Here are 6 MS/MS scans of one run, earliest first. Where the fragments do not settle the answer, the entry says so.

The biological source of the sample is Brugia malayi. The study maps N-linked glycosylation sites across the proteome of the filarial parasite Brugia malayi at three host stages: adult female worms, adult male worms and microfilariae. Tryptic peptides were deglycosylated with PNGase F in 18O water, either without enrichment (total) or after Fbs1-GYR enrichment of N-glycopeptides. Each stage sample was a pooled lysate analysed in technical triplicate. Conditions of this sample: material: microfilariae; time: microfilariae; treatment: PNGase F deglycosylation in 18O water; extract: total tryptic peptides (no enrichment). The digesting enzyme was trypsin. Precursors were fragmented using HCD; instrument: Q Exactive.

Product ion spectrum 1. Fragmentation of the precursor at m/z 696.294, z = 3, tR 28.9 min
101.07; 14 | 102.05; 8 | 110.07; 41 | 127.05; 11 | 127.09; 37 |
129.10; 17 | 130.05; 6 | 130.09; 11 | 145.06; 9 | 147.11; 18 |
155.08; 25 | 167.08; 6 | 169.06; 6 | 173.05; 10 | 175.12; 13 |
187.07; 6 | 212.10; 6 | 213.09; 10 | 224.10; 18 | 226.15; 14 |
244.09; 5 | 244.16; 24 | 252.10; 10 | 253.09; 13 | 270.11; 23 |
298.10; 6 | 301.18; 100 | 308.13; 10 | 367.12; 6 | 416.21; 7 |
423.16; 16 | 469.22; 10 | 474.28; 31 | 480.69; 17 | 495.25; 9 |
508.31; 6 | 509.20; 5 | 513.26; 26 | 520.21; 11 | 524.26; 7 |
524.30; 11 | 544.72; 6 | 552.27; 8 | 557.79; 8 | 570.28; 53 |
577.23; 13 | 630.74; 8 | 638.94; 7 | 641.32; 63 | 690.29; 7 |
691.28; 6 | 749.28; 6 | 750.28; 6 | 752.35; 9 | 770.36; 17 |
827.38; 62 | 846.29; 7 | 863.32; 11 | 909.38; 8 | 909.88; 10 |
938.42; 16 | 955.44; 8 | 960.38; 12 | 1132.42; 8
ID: DGPP(ox)GHDGPNGDQGEAGPDGPK - 75% or something unlisted - 25%
Fragment ions:
101.07  imm. Q
102.05  imm. E
110.07  imm. H
127.09  internal-GP-CO
129.10  y1-H2O
130.09  y1-NH3
145.06  a2
147.11  y1
155.08  internal-GP
169.06  internal-GE-H2O
173.05  b2
187.07  internal-GE
212.10  internal-PN
213.09  internal-PD
226.15  y2-H2O
244.09  internal-DQ
244.16  y2
252.10  b3-H2O
253.09  internal-HD
270.11  b3
301.18  y3
308.13  internal-P(ox)GH
416.21  y4
423.16  internal-P(ox)GHD
469.22  y10-H2O²⁺
480.69  b10²⁺
495.25  y5-H2O
509.20  b11²⁺
513.26  y5
520.21  internal-PP(ox)GHD
552.27  y6-H2O
570.28  y6
577.23  b6
630.74  b13²⁺
638.94  y20³⁺
641.32  y7
690.29  precursor-H2O³⁺
749.28  b8
750.28  b16-H2O²⁺
752.35  y8-H2O
770.36  y8
827.38  y9
909.38  y19²⁺
909.88  y19²⁺+i
938.42  y10-NH3
955.44  y10
960.38  b10
1132.42  b12

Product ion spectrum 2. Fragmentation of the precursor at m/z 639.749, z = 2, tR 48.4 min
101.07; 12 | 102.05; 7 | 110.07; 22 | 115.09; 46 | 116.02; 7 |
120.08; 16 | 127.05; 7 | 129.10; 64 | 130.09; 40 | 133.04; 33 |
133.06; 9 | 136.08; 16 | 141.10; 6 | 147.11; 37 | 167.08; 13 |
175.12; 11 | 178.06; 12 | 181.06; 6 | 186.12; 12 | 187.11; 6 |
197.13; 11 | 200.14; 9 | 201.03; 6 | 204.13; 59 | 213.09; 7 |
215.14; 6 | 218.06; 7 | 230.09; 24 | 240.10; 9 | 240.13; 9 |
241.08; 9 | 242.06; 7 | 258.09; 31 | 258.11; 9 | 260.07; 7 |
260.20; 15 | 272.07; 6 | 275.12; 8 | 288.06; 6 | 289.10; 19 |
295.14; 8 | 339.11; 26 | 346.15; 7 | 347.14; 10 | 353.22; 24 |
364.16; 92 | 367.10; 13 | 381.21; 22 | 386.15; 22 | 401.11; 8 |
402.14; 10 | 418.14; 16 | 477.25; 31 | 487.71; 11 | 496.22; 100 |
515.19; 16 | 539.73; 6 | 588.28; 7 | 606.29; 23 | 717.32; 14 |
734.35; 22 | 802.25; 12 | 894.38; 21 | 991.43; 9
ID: C(pyrocam)GSPC(cam)QEIC(cam)GK - 75% or something unlisted - 25%
Fragment ions:
101.07  imm. Q
102.05  imm. E
116.02  a1
129.10  y1-H2O
130.09  y1-NH3
133.04  imm. C(cam)
147.11  y1
186.12  y2-H2O
187.11  y2-NH3
201.03  b2
204.13  y2
218.06  internal-C(cam)G
230.09  internal-PC(cam)-CO
240.10  internal-QE-H2O
258.09  internal-PC(cam)
258.11  internal-QE
260.07  a3
288.06  b3
289.10  internal-C(cam)Q
295.14  y5-NH3²⁺
346.15  y3-H2O
347.14  y3-NH3
364.16  y3
367.10  b4-H2O
386.15  internal-PC(cam)Q
402.14  internal-GSPC(cam)
418.14  internal-C(cam)QE
477.25  y4
487.71  y8-NH3²⁺
496.22  y8²⁺
515.19  internal-PC(cam)QE
539.73  y9²⁺
588.28  y5-H2O
606.29  y5
717.32  y6-NH3
734.35  y6
802.25  b7
894.38  y7
991.43  y8

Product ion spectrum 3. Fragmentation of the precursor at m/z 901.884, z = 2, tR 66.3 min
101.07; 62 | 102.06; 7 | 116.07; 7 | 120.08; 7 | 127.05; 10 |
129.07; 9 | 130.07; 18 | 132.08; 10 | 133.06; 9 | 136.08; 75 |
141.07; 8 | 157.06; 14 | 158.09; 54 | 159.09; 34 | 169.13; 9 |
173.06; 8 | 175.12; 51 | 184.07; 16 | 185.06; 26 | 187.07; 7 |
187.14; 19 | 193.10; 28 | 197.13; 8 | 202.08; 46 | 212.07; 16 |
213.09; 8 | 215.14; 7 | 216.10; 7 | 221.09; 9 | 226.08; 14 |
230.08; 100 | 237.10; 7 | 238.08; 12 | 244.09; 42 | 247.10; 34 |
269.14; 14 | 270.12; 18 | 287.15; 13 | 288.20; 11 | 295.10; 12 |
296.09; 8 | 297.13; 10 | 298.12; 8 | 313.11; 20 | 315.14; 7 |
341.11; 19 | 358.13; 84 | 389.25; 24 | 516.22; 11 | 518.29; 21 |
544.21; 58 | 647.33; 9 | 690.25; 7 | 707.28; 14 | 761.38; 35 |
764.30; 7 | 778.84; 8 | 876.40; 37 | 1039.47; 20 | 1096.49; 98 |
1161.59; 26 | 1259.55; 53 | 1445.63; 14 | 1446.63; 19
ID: (cam)-GDQWYGYDNEETIR - 70% or something unlisted - 30%
Fragment ions:
101.07  imm. Q
102.06  imm. E
136.08  imm. Y
158.09  y1-NH3
159.09  imm. W
175.12  y1
187.14  internal-TI-CO
193.10  internal-YG-CO
197.13  internal-TI-H2O
202.08  a2
212.07  b2-H2O
215.14  internal-TI
216.10  internal-DQ-CO
221.09  internal-YG
230.08  b2
244.09  internal-DQ
287.15  internal-QW-CO
288.20  y2
315.14  internal-QW
341.11  b3-NH3
358.13  b3
389.25  y3
516.22  a4
518.29  y4
544.21  b4
647.33  y5
690.25  b5-NH3
707.28  b5
761.38  y6
764.30  b6
778.84  y12-NH3²⁺
876.40  y7
1039.47  y8
1096.49  y9
1259.55  y10
1445.63  y11
1446.63  y11+i

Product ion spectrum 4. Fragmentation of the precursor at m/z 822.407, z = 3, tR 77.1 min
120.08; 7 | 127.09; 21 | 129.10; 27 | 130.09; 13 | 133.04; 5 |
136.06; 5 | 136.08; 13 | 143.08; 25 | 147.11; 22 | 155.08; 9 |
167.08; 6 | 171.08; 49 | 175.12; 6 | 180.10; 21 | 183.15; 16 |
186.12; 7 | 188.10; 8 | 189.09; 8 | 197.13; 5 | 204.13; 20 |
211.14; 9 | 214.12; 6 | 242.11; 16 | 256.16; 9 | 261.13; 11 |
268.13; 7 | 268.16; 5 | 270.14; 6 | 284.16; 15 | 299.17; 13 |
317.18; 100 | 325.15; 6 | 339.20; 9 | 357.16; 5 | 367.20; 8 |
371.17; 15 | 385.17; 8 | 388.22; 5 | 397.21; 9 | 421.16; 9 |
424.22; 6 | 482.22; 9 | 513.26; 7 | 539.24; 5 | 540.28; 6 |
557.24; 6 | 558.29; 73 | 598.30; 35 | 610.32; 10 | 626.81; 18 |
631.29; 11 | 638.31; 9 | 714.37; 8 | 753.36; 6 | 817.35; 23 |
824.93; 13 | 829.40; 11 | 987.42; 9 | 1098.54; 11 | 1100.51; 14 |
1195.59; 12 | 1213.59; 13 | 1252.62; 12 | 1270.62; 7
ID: LM(ox)C(cam)PIGEP(ox)GLIGPP(ox)GVDGVP(ox)GAP(ox)GK - 70% or something unlisted - 30%
Fragment ions:
127.09  internal-GP-CO
129.10  y1-H2O
130.09  y1-NH3
133.04  imm. C(cam)
143.08  internal-P(ox)G-CO
147.11  y1
155.08  internal-GP
171.08  internal-P(ox)G
183.15  internal-PI-CO
186.12  y2-H2O
197.13  b2-CH4SO
204.13  y2
211.14  internal-PI
242.11  internal-P(ox)GA
261.13  b2
268.13  internal-GPP(ox)
268.16  internal-PIG
270.14  internal-P(ox)GV
284.16  internal-P(ox)GL
299.17  y3-H2O
317.18  y3
325.15  internal-GPP(ox)G
357.16  b3-CH4SO
367.20  internal-PP(ox)GV
371.17  internal-C(cam)PI
385.17  internal-P(ox)GVD
388.22  y4
397.21  internal-PIGE
421.16  b3
482.22  internal-PP(ox)GVD
539.24  internal-PP(ox)GVDG
558.29  y6
598.30  y13²⁺
626.81  y14²⁺
631.29  b5
714.37  y8
753.36  b7-CH4SO
817.35  b7
824.93  y18²⁺
829.40  y9
987.42  b9
1098.54  y12
1100.51  b10
1195.59  y13
1213.59  b11
1252.62  y14
1270.62  b12

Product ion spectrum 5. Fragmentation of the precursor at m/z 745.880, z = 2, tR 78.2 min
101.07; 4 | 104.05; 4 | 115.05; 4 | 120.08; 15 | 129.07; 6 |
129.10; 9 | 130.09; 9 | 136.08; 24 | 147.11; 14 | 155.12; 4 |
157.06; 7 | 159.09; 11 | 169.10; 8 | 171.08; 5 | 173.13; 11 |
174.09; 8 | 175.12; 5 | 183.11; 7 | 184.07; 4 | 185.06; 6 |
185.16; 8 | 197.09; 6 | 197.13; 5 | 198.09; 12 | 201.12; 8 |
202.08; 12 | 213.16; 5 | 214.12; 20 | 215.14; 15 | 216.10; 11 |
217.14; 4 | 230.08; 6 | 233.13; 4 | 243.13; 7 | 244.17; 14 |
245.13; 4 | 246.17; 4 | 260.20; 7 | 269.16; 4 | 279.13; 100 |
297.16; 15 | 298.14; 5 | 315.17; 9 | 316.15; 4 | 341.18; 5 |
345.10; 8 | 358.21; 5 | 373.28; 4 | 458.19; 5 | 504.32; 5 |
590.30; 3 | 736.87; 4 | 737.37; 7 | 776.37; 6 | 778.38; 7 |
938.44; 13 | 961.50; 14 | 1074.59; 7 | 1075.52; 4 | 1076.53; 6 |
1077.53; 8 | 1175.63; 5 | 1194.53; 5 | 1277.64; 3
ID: VNTVDAIWTMNPK with an M+2 precursor - 99%
Share of listed intensity explained: 27%; Backbone bonds with an ion: 8 of 12
Fragment ions:
104.05  imm. M
129.10  y1-H2O
130.09  y1-NH3
147.11  y1
159.09  imm. W
197.09  b2-NH3
214.12  b2
244.17  y2
297.16  b3-H2O
298.14  b3-NH3
315.17  b3
316.15  internal-TVD
341.18  y3-NH3
358.21  y3
590.30  y5
776.37  y6
1075.52  y9
1076.53  y9+i
1077.53  y9+2i

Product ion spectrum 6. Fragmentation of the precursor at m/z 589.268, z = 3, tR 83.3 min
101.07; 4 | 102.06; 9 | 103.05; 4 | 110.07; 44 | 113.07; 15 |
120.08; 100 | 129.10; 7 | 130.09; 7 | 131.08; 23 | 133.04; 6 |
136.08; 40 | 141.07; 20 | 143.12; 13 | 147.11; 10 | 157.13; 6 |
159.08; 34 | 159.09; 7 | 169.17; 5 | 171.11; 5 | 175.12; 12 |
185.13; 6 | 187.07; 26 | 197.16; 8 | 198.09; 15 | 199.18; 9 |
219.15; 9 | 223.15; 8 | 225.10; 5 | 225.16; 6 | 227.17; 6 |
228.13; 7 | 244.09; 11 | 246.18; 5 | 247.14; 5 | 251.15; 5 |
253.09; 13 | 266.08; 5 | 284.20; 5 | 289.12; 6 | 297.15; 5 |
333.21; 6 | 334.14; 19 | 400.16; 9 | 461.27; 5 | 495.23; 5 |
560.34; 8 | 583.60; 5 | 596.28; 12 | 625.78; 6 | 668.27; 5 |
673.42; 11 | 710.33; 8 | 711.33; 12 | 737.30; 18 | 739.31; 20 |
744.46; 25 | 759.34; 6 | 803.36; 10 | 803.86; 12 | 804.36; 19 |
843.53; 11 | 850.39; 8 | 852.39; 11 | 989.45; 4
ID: GTGEGLFDHIAEC(cam)MAR with an M+2 precursor - 80% or something unlisted - 20%
Fragment ions:
102.06  imm. E
110.07  imm. H
120.08  imm. F
131.08  a2
133.04  imm. C(cam)
141.07  b2-H2O
159.08  b2
175.12  y1
198.09  b3-H2O
244.09  internal-GEG
400.16  internal-FDH
710.33  y12²⁺
737.30  y6
759.34  b8-H2O
803.36  y14²⁺
803.86  y14²⁺+i
804.36  y14²⁺+2i
850.39  y7